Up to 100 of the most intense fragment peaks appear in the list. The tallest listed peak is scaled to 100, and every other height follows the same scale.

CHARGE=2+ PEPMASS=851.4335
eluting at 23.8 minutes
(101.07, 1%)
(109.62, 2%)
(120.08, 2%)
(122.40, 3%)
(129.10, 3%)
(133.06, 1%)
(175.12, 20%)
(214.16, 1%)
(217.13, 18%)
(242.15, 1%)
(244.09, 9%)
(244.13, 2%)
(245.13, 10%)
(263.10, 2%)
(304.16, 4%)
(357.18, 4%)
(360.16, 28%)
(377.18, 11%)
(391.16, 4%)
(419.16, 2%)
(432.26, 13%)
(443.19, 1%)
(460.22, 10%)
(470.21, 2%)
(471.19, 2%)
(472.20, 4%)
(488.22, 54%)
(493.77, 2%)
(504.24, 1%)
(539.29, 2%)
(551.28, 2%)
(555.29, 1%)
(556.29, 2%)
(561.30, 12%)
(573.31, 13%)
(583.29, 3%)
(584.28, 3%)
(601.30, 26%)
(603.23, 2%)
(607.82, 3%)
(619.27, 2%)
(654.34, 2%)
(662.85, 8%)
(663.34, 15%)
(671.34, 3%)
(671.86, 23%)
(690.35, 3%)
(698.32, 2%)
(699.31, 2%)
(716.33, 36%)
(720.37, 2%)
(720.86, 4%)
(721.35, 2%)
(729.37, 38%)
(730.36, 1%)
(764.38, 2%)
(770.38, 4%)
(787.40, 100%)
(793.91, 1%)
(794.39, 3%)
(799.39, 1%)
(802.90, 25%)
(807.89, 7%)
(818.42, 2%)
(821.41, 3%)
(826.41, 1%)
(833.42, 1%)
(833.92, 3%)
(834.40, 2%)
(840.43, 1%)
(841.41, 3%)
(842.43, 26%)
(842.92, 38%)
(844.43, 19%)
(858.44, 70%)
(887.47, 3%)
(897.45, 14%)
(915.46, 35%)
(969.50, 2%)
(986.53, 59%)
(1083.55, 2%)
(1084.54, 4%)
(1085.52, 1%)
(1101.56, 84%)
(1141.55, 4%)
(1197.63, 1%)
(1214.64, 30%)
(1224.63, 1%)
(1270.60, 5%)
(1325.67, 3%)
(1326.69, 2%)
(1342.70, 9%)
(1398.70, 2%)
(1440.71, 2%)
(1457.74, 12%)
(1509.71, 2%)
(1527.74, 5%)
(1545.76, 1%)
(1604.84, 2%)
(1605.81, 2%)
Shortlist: {"AGPDFIDPGHHALAAGR": "90%"}
Modified residues: none; Elemental formula: C75H112N24O22; Calculated monoisotopic mass: 1700.8383 Da; Mass error: +8.3 ppm; Explained intensity: 54%; Backbone bonds with an ion: 5 of 16; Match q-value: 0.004
Fragment ions:
a2	101.07
immonium F	120.08
y1	175.12
int DF	263.10
int PDF	360.16
a5	460.22
b5-H2O	470.21
b5	488.22
y10²⁺	493.77
y11²⁺	551.28
a6	573.31
b6-H2O	583.29
b6	601.30
y12²⁺	607.82
b7-H2O	698.32
b7	716.33
y14-NH3²⁺	730.36
b16²⁺	764.38
y15²⁺	787.40
precursor-H2O²⁺	842.43
precursor-NH3²⁺	842.92
y10-NH3	969.50
y10	986.53
y11-H2O	1083.55
y11-NH3	1084.54
y11	1101.56
y12-NH3	1197.63
y12	1214.64
b16	1527.74

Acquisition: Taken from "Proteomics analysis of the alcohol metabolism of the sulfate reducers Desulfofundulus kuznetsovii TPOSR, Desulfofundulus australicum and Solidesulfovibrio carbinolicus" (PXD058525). Conditions of this sample: material: cells; genotype: wild type; treatment: electron donor: ethanol; dose: 20 mM; medium: sulfate basal medium with cobalt and vitamin B12; time: mid-exponential phase. The digestion used trypsin. Mass spectrometer: Orbitrap Exploris 480. Fragmentation method: HCD.